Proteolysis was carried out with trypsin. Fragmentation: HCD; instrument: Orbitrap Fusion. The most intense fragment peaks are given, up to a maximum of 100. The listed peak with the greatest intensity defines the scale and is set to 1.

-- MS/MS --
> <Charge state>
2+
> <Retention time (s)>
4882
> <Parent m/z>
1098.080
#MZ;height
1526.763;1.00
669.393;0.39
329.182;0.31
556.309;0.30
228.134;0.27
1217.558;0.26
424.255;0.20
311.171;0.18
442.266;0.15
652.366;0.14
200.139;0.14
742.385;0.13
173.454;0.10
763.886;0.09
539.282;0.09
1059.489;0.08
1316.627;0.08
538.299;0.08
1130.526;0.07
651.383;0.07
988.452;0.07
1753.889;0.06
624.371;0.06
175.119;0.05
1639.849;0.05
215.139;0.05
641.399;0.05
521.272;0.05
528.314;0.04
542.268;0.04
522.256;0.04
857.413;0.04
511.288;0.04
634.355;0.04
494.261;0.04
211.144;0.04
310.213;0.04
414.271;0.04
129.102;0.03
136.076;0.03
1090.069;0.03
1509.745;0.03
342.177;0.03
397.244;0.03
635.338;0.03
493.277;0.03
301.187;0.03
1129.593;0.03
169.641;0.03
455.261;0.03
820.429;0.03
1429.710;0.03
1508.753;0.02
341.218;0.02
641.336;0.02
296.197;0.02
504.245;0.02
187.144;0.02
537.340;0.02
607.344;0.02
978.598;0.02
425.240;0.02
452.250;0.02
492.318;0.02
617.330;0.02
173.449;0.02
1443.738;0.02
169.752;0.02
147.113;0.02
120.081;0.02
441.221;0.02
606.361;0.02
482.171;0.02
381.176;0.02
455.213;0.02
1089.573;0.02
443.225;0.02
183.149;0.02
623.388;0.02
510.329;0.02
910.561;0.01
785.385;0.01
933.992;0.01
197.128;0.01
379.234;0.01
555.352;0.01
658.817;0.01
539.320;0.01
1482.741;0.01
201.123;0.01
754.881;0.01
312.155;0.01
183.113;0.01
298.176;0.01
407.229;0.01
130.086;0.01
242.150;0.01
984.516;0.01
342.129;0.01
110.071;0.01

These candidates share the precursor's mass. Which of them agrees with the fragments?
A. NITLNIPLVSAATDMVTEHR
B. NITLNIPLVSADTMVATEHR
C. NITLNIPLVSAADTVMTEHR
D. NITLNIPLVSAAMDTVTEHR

D; NITLNIPLVSAAMDTVTEHR. Ion matches (b and y): 24 for A, 22 for B, 23 for C and 26 for D.

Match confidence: confident, 99%
Marked peaks:
175.119 → y1
441.221 → y3
542.268 → y4
641.336 → y5
742.385 → y6
857.413 → y7
988.452 → y8
1059.489 → y9
1130.526 → y10
1217.558 → y11
1316.627 → y12
658.817 → y12²⁺
1429.710 → y13
1526.763 → y14
763.886 → y14²⁺
1639.849 → y15
820.429 → y15²⁺
1753.889 → y16
933.992 → y17²⁺
984.516 → y18²⁺
228.134 → b2
329.182 → b3
442.266 → b4
556.309 → b5
669.393 → b6
978.598 → b9
1508.753 → y14-H2O
1509.745 → y14-NH3
754.881 → y14-H2O²⁺
311.171 → b3-H2O
312.155 → b3-NH3
424.255 → b4-H2O
425.240 → b4-NH3
538.299 → b5-H2O
539.282 → b5-NH3
651.383 → b6-H2O
652.366 → b6-NH3
200.139 → a2
301.187 → a3
414.271 → a4
528.314 → a5
641.399 → a6
1089.573 → precursor-NH3²⁺
183.113 → internal TV-H2O
183.149 → internal IP-CO
187.144 → internal IT-CO
197.128 → internal IT-H2O
201.123 → internal TV
211.144 → internal IP
215.139 → internal IT
310.213 → internal PLV
341.218 → internal LNI
397.244 → internal PLVS
539.320 → internal PLVSAA
110.071 → immonium H
1090.069 → precursor-NH3²⁺ M+1